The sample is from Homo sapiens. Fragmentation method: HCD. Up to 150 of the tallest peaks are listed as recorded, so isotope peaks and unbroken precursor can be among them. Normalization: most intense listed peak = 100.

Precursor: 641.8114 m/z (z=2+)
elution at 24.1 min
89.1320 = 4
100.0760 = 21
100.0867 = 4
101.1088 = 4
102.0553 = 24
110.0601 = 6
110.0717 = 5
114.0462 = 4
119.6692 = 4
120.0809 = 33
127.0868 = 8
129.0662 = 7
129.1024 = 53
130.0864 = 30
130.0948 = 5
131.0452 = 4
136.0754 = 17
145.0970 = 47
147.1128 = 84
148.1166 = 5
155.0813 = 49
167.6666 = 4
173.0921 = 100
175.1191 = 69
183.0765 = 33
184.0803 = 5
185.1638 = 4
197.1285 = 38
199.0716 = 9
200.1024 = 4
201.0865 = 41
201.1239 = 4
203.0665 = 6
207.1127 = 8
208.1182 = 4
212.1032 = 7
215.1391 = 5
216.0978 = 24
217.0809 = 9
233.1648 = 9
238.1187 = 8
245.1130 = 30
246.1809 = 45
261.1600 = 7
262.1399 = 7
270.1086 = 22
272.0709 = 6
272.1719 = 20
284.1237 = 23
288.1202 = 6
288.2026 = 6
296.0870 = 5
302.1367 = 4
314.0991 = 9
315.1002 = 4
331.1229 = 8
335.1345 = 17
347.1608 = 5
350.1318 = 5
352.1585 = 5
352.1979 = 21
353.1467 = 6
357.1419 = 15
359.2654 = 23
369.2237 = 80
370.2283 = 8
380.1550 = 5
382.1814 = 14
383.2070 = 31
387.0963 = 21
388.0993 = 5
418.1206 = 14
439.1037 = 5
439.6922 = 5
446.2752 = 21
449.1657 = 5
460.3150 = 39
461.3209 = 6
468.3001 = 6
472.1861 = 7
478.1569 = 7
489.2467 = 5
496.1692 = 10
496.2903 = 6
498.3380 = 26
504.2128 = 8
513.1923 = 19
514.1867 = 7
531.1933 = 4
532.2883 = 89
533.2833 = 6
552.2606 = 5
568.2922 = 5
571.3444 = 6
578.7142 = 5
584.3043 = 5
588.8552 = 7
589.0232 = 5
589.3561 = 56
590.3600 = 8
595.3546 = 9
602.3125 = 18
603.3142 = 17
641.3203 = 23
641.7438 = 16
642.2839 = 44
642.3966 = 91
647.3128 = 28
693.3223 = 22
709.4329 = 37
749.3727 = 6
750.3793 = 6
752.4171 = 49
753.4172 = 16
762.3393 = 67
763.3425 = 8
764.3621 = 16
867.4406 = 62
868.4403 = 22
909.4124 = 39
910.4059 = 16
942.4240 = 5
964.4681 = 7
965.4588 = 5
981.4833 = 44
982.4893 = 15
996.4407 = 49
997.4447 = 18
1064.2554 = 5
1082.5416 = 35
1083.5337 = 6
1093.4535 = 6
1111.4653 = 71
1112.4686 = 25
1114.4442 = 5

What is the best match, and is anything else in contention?
EATNDYETLVK, firm

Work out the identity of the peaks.
101.11 -> imm K, 102.06 -> a1, 129.10 -> y1-18, 130.09 -> y1-17, 136.08 -> imm Y, 147.11 -> y1, 148.12 -> y1 isotope, 173.09 -> a2, 183.08 -> b2-18, 184.08 -> b2-18 isotope, 201.09 -> b2, 246.18 -> y2, 284.12 -> b3-18, 302.14 -> b3, 331.12 -> internal-TND, 359.27 -> y3, 460.32 -> y4, 461.32 -> y4 isotope, 513.19 -> b5-18, 571.34 -> y5-18, 589.36 -> y5, 590.36 -> y5 isotope, 752.42 -> y6, 753.42 -> y6 isotope, 867.44 -> y7, 868.44 -> y7 isotope, 964.47 -> y8-17, 981.48 -> y8, 982.49 -> y8 isotope, 1082.54 -> y9
Another precursor seems to contribute: ATDSFDDYPPR (2+), giving 175.12 -> y1, 272.17 -> y2, 288.12 -> b3, 369.22 -> y3, 532.29 -> y4, 647.31 -> y5, 762.34 -> y6, 909.41 -> y7, 996.44 -> y8, 1111.47 -> y9